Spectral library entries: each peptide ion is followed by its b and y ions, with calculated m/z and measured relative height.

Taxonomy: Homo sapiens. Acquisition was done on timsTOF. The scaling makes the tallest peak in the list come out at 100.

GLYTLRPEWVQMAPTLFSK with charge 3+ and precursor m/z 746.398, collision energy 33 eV
346.7025 40 y_6++
381.2133 24 y_3
435.2238 26 b_4
548.3079 29 b_5
558.7955 100 b_9++
595.3450 18 y_5
608.3297 30 b_10++
672.3589 26 b_11++
692.3978 39 y_6
704.4090 30 b_6
737.8792 41 b_12++
763.4349 51 y_7
767.3922 28 y_13++
845.4427 37 y_14++
894.4753 52 y_8
901.9847 56 y_15++
930.5043 22 b_8
952.5085 55 y_16++
1022.5339 22 y_9
1034.0403 43 y_17++
1116.5836 37 b_9
1121.6023 5 y_10
1215.6521 20 b_10

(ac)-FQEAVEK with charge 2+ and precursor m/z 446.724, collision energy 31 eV
276.1554 14 y_2
375.2238 10 y_3
447.1874 9 b_3
518.2245 100 b_4
617.2930 28 b_5
746.3356 4 b_6

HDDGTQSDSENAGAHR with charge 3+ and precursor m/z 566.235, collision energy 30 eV
175.1190 61 y_1
256.1404 100 y_5++
312.1779 36 y_2
368.1201 45 b_3
371.1436 68 b_7++
425.1415 58 b_4
428.6570 63 b_8++
440.2365 40 y_4
472.1730 94 b_9++
478.7127 26 y_9++
511.2736 52 y_5
522.2287 84 y_10++
526.1892 39 b_5
625.3165 53 y_6
629.2344 56 b_12++
654.2478 35 b_6
722.8060 52 y_14++
741.2798 86 b_7
754.3591 32 y_7
841.3911 31 y_8
856.3068 27 b_8
943.3388 7 b_9
1043.4501 48 y_10
1072.3813 15 b_10
1186.4243 34 b_11

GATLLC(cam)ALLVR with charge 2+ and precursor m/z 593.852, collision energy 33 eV
230.1135 53 b_3
343.1976 57 b_4
387.2714 40 y_3
456.2816 40 b_5
500.3555 19 y_4
571.3926 58 y_5
731.4233 100 y_6
844.5073 54 y_7
957.5914 48 y_8
1058.6390 65 y_9

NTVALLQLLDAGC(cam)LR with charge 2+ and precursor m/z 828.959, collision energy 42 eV
315.1663 73 b_3
386.2034 80 b_4
448.2337 99 y_3
499.2875 100 b_5
505.2551 65 y_4
576.2922 51 y_5
612.3715 53 b_6
691.3192 38 y_6
740.4301 17 b_7
804.4033 21 y_7
853.5142 45 b_8
917.4873 30 y_8
966.5983 37 b_9
1045.5459 66 y_9
1158.6300 15 y_10
1271.7140 37 y_11
1342.7511 15 y_12
1441.8196 24 y_13

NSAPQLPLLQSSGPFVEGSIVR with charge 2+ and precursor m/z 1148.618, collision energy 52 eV
531.3250 87 y_5
611.3148 69 b_6
660.3675 53 y_6
759.4359 66 y_7
821.4516 66 b_8
934.5356 44 b_9
1003.5571 55 y_9
1062.5942 40 b_10
1147.6106 29 y_11
1149.6262 100 b_11
1234.6426 10 y_12
1236.6583 56 b_12
1362.7012 17 y_13
1588.8694 24 y_15
1685.9221 70 y_16

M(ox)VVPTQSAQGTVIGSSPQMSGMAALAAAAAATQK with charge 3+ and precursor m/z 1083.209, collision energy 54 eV
247.1111 100 b_2
346.1795 65 b_3
376.2191 49 y_3
518.2933 36 y_5
589.3304 22 y_6
623.3347 32 y_14++
660.3675 32 y_7
672.3385 16 b_6
759.3705 24 b_7
802.4418 24 y_9
844.9266 35 y_18++
888.4426 29 y_19++
958.4662 9 b_9
960.4693 46 y_21++
986.5629 19 y_11
1017.0114 22 y_22++
1057.6001 54 y_12
1245.6620 24 y_14

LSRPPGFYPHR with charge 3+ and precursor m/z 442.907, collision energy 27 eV
409.2306 100 y_3
551.3300 53 b_5
607.3149 82 y_10++
608.3515 48 b_6
755.4199 62 b_7
776.3839 52 y_6

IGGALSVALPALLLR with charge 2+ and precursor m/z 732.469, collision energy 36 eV
299.1714 26 b_4
401.2871 32 y_3
412.2554 39 b_5
499.2875 30 b_6
585.4083 12 y_5
598.3559 10 b_7
669.3930 44 b_8
682.4610 100 y_6
782.4771 25 b_9
795.5451 24 y_7
866.5822 30 y_8
965.6506 25 y_9
1052.6826 27 y_10
1165.7667 25 y_11

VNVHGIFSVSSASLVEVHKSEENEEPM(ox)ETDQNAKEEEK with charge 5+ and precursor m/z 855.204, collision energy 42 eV
405.1980 16 y_3
450.2459 43 b_4
488.2407 43 y_8++
507.2674 18 b_5
534.2406 39 y_4
620.3515 59 b_6
643.3304 64 b_13++
662.3356 63 y_5
733.3727 43 y_6
749.4066 43 b_15++
767.4199 53 b_7
782.8434 100 y_13++
847.3647 7 y_14++
847.4156 47 y_7
854.4519 29 b_8
863.4622 66 b_17++
953.5203 17 b_9
968.9075 53 y_16++
1040.5524 25 b_10
1090.5011 33 y_9
1141.4661 72 y_19++
1191.5488 42 y_10
1274.0430 60 y_21++
1467.6268 96 y_12

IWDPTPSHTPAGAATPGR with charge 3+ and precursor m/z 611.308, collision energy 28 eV
300.1707 26 b_2
329.1932 11 y_3
399.2169 17 y_9++
415.1976 21 b_3
430.2408 12 y_4
449.7407 7 y_10++
501.2780 12 y_5
512.2504 7 b_4
518.2484 7 b_9++
518.2701 10 y_11++
561.7861 7 y_12++
572.3151 4 y_6
602.2933 11 b_11++
610.3126 74 y_13++
613.2980 3 b_5
629.3365 15 y_7
660.8364 9 y_14++
666.3226 5 b_13++
700.3737 6 y_8
701.8411 9 b_14++
709.3628 77 y_15++
710.3508 16 b_6
766.8762 100 y_16++
797.3828 4 b_7
797.4265 29 y_9
859.9159 16 y_17++
898.4741 8 y_10
1035.4894 4 b_9
1035.5331 6 y_11
1122.5651 9 y_12
1132.5422 3 b_10
1219.6178 2 y_13
1320.6655 1 y_14
1417.7183 4 y_15

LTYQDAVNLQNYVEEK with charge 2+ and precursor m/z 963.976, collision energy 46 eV
405.1980 61 y_3
504.2664 35 y_4
506.2609 68 b_4
621.2878 36 b_5
667.3297 70 y_5
781.3727 100 y_6
791.3934 63 b_7
905.4363 26 b_8
909.4312 32 y_7
1018.5204 65 b_9
1022.5153 81 y_8
1136.5582 57 y_9
1235.6266 83 y_10